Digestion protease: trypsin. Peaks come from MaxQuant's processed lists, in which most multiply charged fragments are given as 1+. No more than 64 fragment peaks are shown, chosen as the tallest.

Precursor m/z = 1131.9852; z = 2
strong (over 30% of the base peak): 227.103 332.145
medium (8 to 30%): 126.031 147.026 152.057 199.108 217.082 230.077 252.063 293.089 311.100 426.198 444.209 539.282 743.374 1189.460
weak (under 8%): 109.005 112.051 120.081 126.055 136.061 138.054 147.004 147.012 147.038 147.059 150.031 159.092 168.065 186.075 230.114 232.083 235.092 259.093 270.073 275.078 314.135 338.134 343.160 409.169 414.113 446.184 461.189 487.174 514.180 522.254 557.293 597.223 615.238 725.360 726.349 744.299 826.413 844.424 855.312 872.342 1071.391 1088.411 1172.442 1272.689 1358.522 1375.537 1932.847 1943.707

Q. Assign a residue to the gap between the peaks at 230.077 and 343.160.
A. It works out to 113.083, which fits leucine or isoleucine (L/I) (residue mass 113.084).

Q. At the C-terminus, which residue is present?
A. Serine, i.e. S.

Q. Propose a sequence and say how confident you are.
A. DNLTLWTSEQEQDNQEPES (confidence 0.99)

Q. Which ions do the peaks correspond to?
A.
ion	m/z
y(3)	332.145
int(EP)	227.103
b(5)-18	539.282
b(4)-18	426.198
int(EP-28)	199.108
y(2)-18	217.082
b(6)	743.374
b(4)	444.209
b(2)	230.077
y(3)-18	314.135
b(3)	343.160
y(2)	235.092
b(5)	557.293
b(6)-17	726.349
b(7)-18	826.413
y(4)	461.189
b(7)	844.424
b(6)-18	725.360
int(TSEQ)	446.184
imm(W)	159.092